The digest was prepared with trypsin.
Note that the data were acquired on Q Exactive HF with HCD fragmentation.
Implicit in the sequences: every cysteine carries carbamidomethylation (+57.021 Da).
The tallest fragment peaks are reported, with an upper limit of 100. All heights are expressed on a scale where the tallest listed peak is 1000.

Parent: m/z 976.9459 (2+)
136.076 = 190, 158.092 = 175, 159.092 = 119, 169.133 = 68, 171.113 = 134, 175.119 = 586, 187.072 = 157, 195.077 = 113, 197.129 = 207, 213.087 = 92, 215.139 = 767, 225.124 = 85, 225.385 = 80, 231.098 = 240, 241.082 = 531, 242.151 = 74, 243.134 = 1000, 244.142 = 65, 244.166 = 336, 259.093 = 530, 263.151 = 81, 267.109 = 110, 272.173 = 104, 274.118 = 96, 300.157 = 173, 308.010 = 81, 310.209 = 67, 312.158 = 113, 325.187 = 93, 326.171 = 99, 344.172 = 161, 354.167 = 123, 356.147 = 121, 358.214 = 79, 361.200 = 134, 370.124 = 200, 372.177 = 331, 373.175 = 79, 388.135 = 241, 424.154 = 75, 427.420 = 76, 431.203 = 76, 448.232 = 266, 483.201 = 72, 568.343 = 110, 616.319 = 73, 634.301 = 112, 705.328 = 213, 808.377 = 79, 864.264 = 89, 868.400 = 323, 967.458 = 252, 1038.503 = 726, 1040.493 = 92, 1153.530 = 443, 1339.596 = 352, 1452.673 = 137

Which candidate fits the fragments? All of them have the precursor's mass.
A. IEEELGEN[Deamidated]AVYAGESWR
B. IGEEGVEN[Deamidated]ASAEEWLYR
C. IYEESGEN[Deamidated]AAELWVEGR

IEEELGEN[Deamidated]AVYAGESWR, candidate A. Ion matches (b and y): 13 for A, 3 for B and 1 for C.

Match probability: 99%
Interpreted peaks:
136.076 Imm-Y
158.092 y1-NH3
159.092 Imm-W
171.113 internal LG
175.119 y1
187.072 internal GE
215.139 a2
225.124 b2-H2O
231.098 internal EE-CO
241.082 internal EE-H2O
243.134 b2
259.093 internal EE
274.118 internal SW
300.157 internal ELG
344.172 y2-NH3
354.167 b3-H2O
361.200 y2
370.124 internal EEE-H2O
372.177 b3
388.135 internal EEE
431.203 y3-NH3
448.232 y3
634.301 y5
705.328 y6
868.400 y7
967.458 y8
1038.503 y9
1153.530 y10
1339.596 y12
1452.673 y13